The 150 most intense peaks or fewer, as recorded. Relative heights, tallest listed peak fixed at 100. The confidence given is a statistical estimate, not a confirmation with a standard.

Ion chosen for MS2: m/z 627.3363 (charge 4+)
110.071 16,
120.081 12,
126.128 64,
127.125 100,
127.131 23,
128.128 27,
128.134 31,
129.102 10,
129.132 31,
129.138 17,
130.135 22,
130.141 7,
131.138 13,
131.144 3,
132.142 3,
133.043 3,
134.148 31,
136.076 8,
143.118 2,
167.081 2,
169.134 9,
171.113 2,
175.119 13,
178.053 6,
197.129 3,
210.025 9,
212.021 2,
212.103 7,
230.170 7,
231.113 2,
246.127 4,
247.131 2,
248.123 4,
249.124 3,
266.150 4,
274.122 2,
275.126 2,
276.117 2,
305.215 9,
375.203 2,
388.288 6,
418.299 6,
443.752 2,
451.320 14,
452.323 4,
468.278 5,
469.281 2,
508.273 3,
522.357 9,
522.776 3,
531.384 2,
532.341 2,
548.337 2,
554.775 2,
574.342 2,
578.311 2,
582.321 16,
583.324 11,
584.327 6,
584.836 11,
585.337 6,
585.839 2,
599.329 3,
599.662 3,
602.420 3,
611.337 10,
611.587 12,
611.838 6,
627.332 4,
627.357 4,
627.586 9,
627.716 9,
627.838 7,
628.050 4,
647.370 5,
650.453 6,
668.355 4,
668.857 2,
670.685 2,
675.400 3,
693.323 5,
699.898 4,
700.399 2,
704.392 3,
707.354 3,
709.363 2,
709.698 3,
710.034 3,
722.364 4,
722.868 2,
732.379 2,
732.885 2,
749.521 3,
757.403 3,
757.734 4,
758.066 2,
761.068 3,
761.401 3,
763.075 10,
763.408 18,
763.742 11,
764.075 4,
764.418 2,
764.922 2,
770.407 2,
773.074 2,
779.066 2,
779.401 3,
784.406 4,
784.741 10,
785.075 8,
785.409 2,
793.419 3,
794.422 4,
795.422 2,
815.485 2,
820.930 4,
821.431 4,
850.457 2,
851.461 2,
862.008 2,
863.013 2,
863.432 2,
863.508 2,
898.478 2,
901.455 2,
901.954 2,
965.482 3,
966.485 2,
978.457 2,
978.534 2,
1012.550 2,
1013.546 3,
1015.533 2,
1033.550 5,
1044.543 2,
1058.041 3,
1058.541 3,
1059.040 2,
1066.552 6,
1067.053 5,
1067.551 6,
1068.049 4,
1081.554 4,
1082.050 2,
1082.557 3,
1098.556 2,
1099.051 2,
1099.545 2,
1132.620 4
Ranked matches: {"(tmtpro)-LNDGFK(tmtpro)DEATVTEM(ox)RR": "good, 90%"}
PTMs: a TMTpro tag on the N-terminus, a TMTpro tag on K6 and oxidation on M14 | Formula: C94[13C]14H178N26[15N]4O35S | Monoisotopic mass: 2505.3143 Da | Precursor error: +0.7 ppm | Intensity explained: 50% | Backbone bonds with an ion: 8 of 15 | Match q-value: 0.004 | Neutral mass: 2505.316 Da | Order not shown by the fragments: K6-D7, E8-T10, V11-R15
Ions assigned: 127.125 [reporter], 126.128 [reporter], 129.132 [reporter], 128.134 [reporter], 134.148 [reporter], 128.128 [reporter], 127.131 [reporter], 130.135 [reporter], 129.138 [reporter], 131.138 [reporter], 175.119 [y1], 611.587 [parent-CH4SO^4 iso1], 120.081 [Imm-F], 611.337 [parent-CH4SO^4], 627.586 [parent^4 iso1], 305.215 [tag ion], 627.838 [parent^4 iso2], 130.141 [reporter], 611.838 [parent-CH4SO^4 iso2], 418.299 [b1], 647.370 [b3], 627.332 [parent^4], 699.898 [b7^2], 704.392 [b4], 131.144 [reporter], 132.142 [reporter], 522.776 [y9-CH4SO^2], 851.461 [b5], 1044.543 [y9-CH4SO], 532.341 [b2], 700.399 [b7^2 iso1], 554.775 [y9^2], 850.457 [b10^2]

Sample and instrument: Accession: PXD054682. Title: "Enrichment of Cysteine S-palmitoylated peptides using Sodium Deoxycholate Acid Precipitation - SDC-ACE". The study's record names Acyrthosiphon pisum and Mus musculus. Sample conditions: material: tissue membrane protein fraction (pooled TMT mix of six tissues); tmt channels: kidney, heart, brain, liver, brown adipose tissue, white adipose tissue (2 replicates each), tissue mixture; extract: SDC-ACE enriched de-palmitoylated peptides; method: TMTpro labelling, high pH RP fractionation, Orbitrap Exploris 480, HCD; fraction: high pH fraction 04. The proteins had been digested by trypsin. The fragmentation method was HCD.